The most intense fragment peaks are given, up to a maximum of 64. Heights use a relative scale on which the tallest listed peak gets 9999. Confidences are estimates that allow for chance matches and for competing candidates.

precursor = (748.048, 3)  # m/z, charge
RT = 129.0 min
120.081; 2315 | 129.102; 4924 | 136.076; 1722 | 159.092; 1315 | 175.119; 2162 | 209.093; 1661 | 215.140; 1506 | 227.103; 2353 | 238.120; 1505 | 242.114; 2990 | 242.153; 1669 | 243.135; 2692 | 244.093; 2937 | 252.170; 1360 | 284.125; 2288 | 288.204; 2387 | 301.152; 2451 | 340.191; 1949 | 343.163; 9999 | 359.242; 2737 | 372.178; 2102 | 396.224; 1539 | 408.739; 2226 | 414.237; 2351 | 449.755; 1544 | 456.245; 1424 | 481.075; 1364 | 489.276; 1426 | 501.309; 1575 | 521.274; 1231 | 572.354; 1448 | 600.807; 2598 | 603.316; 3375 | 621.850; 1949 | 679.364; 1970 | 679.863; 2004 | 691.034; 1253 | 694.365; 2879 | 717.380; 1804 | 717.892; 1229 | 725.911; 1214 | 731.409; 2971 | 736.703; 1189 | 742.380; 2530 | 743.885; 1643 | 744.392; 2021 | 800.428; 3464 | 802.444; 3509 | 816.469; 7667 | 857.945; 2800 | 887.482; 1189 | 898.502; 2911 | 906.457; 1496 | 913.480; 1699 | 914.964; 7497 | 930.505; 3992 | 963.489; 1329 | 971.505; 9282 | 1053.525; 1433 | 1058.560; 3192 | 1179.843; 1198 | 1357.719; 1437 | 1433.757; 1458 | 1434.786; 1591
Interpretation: NK[+58.0055]LNDLEDALQQAKEDLAR
How sure: 75%
Neutral mass: 2241.122 Da
Fragment ions:
343.163 → LND internal
971.505 → y17++
914.964 → y16++
930.505 → y8
802.444 → y7
800.428 → y14++
603.316 → y5
1058.560 → y9
731.409 → y6
857.945 → y15++
359.242 → y3
243.135 → LE internal
742.380 → precursor-NH3+++
301.152 → b2
414.237 → b3
284.125 → b2-NH3
175.119 → y1
744.392 → y13++ isotope
679.863 → y12++ isotope
679.364 → y12++
621.850 → y11++
913.480 → y8-NH3
242.153 → LQ internal
743.885 → y13++
396.224 → b3-H2O
215.140 → LE-CO internal
906.457 → y16-NH3++
1357.719 → y12
521.274 → y9-NH3++

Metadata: The sample derives from Homo sapiens. Sample conditions: material: immortalized podocytes, streptavidin pulldown; treatment: BioID bait Cdc42; genotype: wild type. Cleaved with trypsin. Source instrument: Orbitrap Fusion.